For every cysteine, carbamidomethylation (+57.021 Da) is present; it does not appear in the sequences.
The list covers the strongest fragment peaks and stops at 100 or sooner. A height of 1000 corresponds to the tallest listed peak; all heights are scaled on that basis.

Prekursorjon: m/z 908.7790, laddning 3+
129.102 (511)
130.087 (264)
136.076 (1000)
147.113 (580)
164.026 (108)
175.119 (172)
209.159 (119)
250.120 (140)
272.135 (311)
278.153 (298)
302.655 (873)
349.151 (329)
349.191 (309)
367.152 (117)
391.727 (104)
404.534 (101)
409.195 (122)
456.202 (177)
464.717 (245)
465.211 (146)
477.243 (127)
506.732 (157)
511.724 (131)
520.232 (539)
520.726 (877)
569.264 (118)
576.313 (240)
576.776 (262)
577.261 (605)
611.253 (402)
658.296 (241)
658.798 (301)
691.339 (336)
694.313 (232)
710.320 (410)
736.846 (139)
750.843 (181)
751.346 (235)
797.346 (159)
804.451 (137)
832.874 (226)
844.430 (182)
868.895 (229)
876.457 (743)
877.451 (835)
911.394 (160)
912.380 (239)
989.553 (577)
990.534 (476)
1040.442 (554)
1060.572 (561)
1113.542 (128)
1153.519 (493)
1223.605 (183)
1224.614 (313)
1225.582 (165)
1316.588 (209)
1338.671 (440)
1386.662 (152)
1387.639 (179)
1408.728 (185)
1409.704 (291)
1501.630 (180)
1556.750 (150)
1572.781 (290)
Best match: RDHSDVSNQ[+0.9840]LYANYAIGKDVQAMK, 85%; RDHSDVSN[+0.9840]QLYANYAIGKDVQAMK, 10%
The site of the modification is ambiguous.
Modified residues: deamidation on Q9
Theoretical neutral mass: 2723.2973 Da
Intensity explained: 59%
Bonds covered: 20 of 23
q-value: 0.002
Neutral mass: 2723.315 Da
Residues the ladder does not order: R1-D2, S4-D5, G17-K18
Peak annotations for the leading candidate:
y1-H2O	129.102
y1-NH3	130.087
Y immonium	136.076
y1	147.113
b2	272.135
y2	278.153
YAN internal	349.151
y3	349.191
b3	409.195
b8 2+	456.202
y4	477.243
b9-H2O 2+	511.724
b9 2+	520.726
y5	576.313
b10 2+	577.261
b5	611.253
b11 2+	658.798
y6	691.339
b12 2+	694.313
b6	710.320
b13 2+	751.346
b7	797.346
b14 2+	832.874
y8	876.457
b8	911.394
y9	989.553
b9	1040.442
y10	1060.572
b10	1153.519
b11	1316.588
b12	1387.639
y13	1408.728

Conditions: Sample organism: Brachypodium distachyon. Co-IP eluates run briefly on 12.5% SDS-PAGE, excised as single band, reduced, alkylated, in-gel trypsin digested; nanoLC on C18 PepMap 25 cm, 30 min gradient; Q Exactive HF-X top-15 DDA with HCD. Conditions of this sample: material: leaf; health: healthy; extract: co-immunoprecipitation eluate, in-gel trypsin digest. The digest was prepared with trypsin. Fragmented by HCD.